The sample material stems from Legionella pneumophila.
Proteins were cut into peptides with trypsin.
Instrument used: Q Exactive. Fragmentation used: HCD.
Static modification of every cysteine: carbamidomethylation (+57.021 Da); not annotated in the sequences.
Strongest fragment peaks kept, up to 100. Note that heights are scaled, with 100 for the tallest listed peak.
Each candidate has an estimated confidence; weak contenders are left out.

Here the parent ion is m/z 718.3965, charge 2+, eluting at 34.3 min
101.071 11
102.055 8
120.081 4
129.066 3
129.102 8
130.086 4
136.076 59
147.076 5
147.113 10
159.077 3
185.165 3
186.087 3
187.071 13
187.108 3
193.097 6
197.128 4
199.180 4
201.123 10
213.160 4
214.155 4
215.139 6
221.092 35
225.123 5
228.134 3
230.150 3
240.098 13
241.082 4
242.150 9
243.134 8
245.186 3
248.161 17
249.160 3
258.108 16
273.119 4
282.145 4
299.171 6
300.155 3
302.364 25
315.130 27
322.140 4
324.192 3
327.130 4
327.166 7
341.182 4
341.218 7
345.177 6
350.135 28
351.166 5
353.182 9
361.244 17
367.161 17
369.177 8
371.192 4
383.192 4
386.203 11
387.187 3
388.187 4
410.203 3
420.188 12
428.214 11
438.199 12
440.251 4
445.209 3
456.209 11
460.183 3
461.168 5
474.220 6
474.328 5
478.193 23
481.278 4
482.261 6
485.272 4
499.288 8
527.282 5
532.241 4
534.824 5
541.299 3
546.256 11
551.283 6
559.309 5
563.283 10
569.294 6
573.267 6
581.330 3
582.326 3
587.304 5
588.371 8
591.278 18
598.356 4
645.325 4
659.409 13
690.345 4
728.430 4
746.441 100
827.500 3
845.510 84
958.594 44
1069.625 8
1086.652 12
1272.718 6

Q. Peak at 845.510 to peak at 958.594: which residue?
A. The gap equals 113.084 and corresponds to leucine or isoleucine (L/I), which has a residue mass of 113.084.

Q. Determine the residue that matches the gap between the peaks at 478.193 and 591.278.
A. The gap is 113.085, which matches leucine or isoleucine (L/I), residue mass 113.084.

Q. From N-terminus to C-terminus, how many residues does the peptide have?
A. 13 residues.

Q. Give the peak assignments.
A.
ion	m/z
y1 +K	147.113
y2 +T	248.161
y3 +L	361.244
y4 +L	474.328
y5 +N	588.371
y6 +A	659.409
y7 +S	746.441
y8 +V	845.510
y9 +L	958.594
y10 +Q	1086.652
y12 +GE	1272.718
b2 +YG	221.092
b3 +E	350.135
b4 +Q	478.193
b5 +L	591.278
b6 +V	690.345
y1-18	129.102
y1-17	130.086
y2-18	230.150
y7-18	728.430
y8-18	827.500
y10-17	1069.625
y10-18^2	534.824
b4-18	460.183
b4-17	461.168
b5-18	573.267
a2	193.097
a3	322.140
a5	563.283
SA internal	159.077
LV-28 internal	185.165
AN internal	186.087
GE internal	187.071
VS internal	187.108
LT-18 internal	197.128
LV internal	213.160
QL-28 internal	214.155
LT internal	215.139
NL internal	228.134
EQ-18 internal	240.098
QL internal	242.150
EQ internal	258.108
SAN internal	273.119
ANL internal	299.171
GEQ internal	315.130
QLV internal	341.218
EQL-18 internal	353.182
EQL internal	371.192
SANL internal	386.203
GEQL internal	428.214
Imm-Q	101.071
Imm-E	102.055
Imm-Y	136.076

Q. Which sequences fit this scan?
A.
#1 YGEQLVSANLLTK, very high, 99%

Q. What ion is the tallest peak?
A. The m/z 746.441 peak is y7, meaning the last 7 residues (SANLLTK), charge 1+.

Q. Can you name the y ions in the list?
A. y1, y2, y3, y4, y5, y6, y7, y8, y9, y10 and y12.

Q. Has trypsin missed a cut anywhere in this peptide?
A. The peptide contains none.

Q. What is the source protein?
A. 2-oxoglutarate dehydrogenase E1 component (JBK99_07415, A0AAN5Q0B1), residues 494 to 506; number of other genes with the same peptide: 3.